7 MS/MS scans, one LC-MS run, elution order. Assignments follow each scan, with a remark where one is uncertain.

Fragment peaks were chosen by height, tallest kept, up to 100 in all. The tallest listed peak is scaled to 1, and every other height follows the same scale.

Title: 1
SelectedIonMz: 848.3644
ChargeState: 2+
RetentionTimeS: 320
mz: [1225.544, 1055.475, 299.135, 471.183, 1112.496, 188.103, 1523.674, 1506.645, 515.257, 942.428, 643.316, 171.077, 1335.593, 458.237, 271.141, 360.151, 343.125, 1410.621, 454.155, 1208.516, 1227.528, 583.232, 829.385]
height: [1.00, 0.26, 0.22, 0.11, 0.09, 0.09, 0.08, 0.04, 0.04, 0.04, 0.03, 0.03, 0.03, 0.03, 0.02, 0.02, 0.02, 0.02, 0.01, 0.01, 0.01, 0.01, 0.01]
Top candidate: GDP[Oxidation]GQP[Oxidation]GP[Oxidation]P[Oxidation]GEQGP[Oxidation]P[Oxidation]GR 75%; else anything else 25%
Assignments: 171.077: internal-P[Oxidation]G | 299.135: internal-P[Oxidation]GQ | 343.125: b4 | 454.155: b5-NH3 | 458.237: y4 | 471.183: b5 | 515.257: y5 | 583.232: internal-P[Oxidation]GP[Oxidation]P[Oxidation]GE | 643.316: y6 | 829.385: y8 | 942.428: y9 | 1055.475: y10 | 1112.496: y11 | 1208.516: y12-NH3 | 1225.544: y12 | 1335.593: y13-H2O | 1410.621: y14 | 1506.645: y15-NH3 | 1523.674: y15

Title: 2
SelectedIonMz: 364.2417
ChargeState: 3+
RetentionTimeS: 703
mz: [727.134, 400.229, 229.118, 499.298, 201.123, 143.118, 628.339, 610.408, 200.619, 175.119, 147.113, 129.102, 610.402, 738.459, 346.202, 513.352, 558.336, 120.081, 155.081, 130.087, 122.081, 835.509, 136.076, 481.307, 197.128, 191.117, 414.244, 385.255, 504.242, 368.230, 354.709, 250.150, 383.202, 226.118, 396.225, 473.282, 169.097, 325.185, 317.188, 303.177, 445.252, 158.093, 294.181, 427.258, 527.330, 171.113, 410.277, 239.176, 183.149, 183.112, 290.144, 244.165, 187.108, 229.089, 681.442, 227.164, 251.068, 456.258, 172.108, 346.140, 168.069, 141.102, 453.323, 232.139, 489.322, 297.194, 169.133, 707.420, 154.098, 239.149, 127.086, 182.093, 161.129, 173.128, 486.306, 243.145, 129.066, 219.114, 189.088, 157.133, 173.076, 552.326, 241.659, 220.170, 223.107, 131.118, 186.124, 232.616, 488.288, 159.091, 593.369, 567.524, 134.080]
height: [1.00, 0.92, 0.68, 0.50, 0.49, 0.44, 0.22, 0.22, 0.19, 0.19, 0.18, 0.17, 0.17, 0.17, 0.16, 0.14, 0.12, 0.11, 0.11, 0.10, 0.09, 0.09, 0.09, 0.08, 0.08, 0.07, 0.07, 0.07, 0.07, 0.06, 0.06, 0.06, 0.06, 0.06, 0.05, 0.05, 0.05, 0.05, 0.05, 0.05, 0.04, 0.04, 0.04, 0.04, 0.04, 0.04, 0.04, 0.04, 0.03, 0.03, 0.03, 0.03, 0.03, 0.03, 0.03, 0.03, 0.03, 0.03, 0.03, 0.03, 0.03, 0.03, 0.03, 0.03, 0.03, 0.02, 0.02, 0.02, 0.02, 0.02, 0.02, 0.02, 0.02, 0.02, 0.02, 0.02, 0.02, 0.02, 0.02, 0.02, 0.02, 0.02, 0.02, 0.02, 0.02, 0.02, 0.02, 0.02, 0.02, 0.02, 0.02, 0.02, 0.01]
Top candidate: LK[Methyl]PGAPLRPK 40%; else anything else 60%
Assignments: 129.102: y1-H2O | 130.087: y1-NH3 | 147.113: y1 | 197.128: b4-NH3++ | 239.176: b2-NH3 | 244.165: y2 | 297.194: y5-NH3++ | 410.277: b4 | 481.307: b5 | 489.322: y9++ | 513.352: y4 | 593.369: y5-NH3 | 610.402: y5 | 681.442: y6 | 738.459: y7 | 835.509: y8

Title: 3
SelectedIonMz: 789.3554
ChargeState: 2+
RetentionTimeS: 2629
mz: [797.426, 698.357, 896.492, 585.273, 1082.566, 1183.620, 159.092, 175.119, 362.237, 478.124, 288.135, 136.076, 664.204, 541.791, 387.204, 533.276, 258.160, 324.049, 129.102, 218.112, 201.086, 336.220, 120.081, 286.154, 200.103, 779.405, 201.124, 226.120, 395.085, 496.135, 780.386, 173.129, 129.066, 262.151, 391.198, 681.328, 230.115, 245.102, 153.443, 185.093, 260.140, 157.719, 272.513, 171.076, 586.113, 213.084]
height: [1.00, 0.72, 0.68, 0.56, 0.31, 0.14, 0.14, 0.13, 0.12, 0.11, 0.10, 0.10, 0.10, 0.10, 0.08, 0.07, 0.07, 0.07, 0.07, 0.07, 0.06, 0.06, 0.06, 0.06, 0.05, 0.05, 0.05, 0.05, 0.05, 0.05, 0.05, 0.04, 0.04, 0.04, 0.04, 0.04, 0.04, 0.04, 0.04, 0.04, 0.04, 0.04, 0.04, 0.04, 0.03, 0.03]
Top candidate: DC[Trioxidation]GATWVVLGHSER 85%; else anything else 15%
Assignments: 129.066: internal-GA | 159.092: W immonium | 175.119: y1 | 230.115: internal-GAT | 260.140: internal-TW-CO | 286.154: y2-H2O | 288.135: internal-TW | 324.049: b3 | 387.204: internal-TWV | 391.198: y3 | 395.085: b4 | 478.124: b5-H2O | 496.135: b5 | 533.276: y9-NH3++ | 541.791: y9++ | 585.273: y5 | 664.204: b6-H2O | 681.328: y6-NH3 | 698.357: y6 | 797.426: y7 | 896.492: y8 | 1082.566: y9 | 1183.620: y10

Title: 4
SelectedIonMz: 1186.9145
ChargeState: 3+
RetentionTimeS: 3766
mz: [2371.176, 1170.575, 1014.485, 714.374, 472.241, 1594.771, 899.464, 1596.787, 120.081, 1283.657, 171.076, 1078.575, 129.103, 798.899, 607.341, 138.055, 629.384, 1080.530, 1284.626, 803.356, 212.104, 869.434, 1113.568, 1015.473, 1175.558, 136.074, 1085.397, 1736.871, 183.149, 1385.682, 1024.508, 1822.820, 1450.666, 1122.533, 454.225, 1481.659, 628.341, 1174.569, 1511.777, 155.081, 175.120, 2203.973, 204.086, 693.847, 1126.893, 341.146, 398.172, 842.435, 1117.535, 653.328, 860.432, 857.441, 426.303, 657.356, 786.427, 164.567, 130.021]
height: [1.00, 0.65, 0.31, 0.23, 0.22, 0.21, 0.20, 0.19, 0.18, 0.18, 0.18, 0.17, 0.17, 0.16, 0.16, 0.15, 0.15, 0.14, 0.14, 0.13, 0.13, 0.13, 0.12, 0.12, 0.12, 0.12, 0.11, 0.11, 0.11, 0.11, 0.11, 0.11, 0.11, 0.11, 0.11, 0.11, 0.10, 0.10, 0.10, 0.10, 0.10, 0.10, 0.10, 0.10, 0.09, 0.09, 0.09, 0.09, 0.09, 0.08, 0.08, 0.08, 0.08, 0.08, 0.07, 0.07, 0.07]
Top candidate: EDKVPGPLEIPSGMEDAGPGADIIGVN[Deamidated]GQGPNLEGK 90%
Assignments: 129.103: y1-H2O | 155.081: internal-PG | 212.104: internal-PN | 341.146: internal-DAGP | 454.225: b4-H2O | 472.241: b4 | 607.341: internal-PGPLEI | 657.356: y6 | 714.374: y7 | 842.435: y8 | 860.432: y18-NH3++ | 899.464: y9 | 1014.485: y10 | 1015.473: b21-H2O++ | 1078.575: b10 | 1113.568: y11 | 1170.575: y12 | 1283.657: y13 | 1511.777: y15 | 1736.871: y18 | 2371.176: b24-H2O

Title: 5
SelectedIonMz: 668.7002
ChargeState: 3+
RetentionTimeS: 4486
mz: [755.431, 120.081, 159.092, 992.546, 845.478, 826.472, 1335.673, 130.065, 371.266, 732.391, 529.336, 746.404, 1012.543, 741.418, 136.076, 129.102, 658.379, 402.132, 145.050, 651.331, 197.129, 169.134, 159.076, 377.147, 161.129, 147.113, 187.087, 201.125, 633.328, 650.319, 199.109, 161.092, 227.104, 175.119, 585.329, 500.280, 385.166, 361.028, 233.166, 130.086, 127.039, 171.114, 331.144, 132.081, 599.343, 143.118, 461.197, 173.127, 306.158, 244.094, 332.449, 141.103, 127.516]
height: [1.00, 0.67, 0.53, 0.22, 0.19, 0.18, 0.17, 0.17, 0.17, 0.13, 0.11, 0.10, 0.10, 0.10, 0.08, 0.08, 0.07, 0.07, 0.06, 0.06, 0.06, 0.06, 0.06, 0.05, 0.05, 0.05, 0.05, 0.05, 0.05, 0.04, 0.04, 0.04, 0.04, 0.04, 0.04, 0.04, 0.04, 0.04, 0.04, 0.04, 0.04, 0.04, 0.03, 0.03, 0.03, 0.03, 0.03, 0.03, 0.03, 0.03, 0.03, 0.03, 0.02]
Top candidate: none found

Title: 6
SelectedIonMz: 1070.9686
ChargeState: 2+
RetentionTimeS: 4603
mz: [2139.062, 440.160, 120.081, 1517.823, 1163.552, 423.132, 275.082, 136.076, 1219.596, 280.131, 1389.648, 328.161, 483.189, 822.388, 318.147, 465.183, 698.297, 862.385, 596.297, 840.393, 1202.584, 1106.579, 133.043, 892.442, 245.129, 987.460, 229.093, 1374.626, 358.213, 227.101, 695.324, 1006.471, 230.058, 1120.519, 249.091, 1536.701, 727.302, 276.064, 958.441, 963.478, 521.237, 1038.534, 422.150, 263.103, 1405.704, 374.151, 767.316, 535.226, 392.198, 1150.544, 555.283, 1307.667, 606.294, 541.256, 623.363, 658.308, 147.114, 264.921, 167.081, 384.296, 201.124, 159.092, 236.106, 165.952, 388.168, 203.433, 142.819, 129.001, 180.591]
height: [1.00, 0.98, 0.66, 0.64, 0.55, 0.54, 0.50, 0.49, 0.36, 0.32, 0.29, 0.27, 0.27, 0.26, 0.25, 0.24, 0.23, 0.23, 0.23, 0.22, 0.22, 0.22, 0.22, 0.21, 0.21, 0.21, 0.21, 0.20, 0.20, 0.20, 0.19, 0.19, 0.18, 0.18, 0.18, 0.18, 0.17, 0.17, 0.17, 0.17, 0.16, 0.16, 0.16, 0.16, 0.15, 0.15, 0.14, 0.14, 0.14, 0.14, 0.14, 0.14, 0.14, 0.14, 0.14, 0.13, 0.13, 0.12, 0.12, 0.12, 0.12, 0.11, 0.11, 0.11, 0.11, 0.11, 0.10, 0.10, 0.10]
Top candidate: FSTM[Oxidation]PFLFC[Carbamidomethyl]NINNVC[Carbamidomethyl]NF 90%
Assignments: 120.081: F immonium | 133.043: C(cam) immonium | 263.103: y2-NH3 | 280.131: y2 | 318.147: b3-H2O | 328.161: internal-NNV | 358.213: internal-PFL | 374.151: internal-NVC[Carbamidomethyl] | 422.150: y3-H2O | 423.132: y3-NH3 | 440.160: y3 | 465.183: b4-H2O | 483.189: b4 | 727.302: b6 | 767.316: y6 | 822.388: b7-H2O | 840.393: b7 | 987.460: b8 | 1374.626: b11

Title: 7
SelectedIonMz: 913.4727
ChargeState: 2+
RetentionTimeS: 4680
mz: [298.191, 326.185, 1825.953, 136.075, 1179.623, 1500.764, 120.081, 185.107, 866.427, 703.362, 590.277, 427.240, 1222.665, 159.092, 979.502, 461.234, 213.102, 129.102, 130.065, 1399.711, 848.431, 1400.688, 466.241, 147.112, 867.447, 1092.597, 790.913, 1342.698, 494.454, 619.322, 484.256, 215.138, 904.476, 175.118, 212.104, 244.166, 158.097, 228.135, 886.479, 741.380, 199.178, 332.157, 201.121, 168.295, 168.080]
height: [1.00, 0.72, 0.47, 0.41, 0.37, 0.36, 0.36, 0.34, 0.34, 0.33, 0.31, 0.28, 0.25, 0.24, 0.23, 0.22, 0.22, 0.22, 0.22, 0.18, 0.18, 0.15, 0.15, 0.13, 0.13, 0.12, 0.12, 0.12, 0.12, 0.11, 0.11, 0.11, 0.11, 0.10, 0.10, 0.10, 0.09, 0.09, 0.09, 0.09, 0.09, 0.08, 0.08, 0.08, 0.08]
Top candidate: [Delta:H(2)C(2)]-LWTGYSLLYLEGQEK 80%; else anything else 20%
Assignments: 129.102: y1-H2O | 136.075: Y immonium | 147.112: y1 | 159.092: W immonium | 298.191: a2 | 326.185: b2 | 427.240: b3 | 461.234: y4 | 466.241: b4-H2O | 484.256: b4 | 590.277: y5 | 703.362: y6 | 848.431: y7-H2O | 866.427: y7 | 904.476: prec-H2O++ | 979.502: y8 | 1092.597: y9 | 1179.623: y10 | 1342.698: y11 | 1399.711: y12 | 1500.764: y13

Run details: Source organism: Homo sapiens. The study compares the glomerular proteome of two forms of C3 glomerulopathy, dense deposit disease and C3 glomerulonephritis, to explain why deposits appear dense only in dense deposit disease. Glomeruli were laser-microdissected from kidney biopsies of patient cases and controls and analysed by label-free LC-MS/MS. Conditions of this sample: material: laser-microdissected glomeruli (FFPE kidney biopsy). Digestion enzyme: trypsin.